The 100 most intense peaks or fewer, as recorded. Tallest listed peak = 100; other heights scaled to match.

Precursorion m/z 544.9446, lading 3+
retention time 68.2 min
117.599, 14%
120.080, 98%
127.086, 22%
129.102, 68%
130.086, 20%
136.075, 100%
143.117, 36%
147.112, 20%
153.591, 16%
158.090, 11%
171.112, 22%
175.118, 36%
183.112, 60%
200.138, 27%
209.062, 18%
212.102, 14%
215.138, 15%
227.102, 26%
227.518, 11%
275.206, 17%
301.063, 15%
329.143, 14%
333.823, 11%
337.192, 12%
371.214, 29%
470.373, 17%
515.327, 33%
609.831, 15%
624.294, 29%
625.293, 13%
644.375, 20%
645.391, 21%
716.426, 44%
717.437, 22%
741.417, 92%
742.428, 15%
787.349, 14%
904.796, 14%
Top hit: IGGVDSDFTPELVQR (probable, 90%)
Modifications: none; Elemental formula: C71H113N19O25; Monoisotopic mass: 1631.8155 Da; Mass error: -2.2 ppm; Intensity explained: 37%; Bonds covered: 4 of 14; Source protein: NADH-quinone oxidoreductase, subunits C and D (nuoCD, A0A0K2G8R0); Residues: 349-363
Peak annotations: 120.080 [immonium F], 143.117 [a2], 158.090 [y1-NH3], 171.112 [b2], 175.118 [y1], 200.138 [a3], 329.143 [internal-GGVD], 371.214 [y6 2+], 515.327 [y4], 741.417 [y6]

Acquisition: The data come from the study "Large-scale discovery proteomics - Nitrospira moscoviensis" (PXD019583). The analysed material came from Nitrospira moscoviensis. Sample details: run type: fraction series; strain: M-1; genome: NZ_CP011801.1; material: cells; medium: NOB mineral salts medium with nitrite; setting: membrane bioreactor, steady state; extract: soluble protein fraction, high pH reversed-phase fractionated; fraction: high pH fraction 4. Proteins were cut into peptides with trypsin. Instrument = Q Exactive.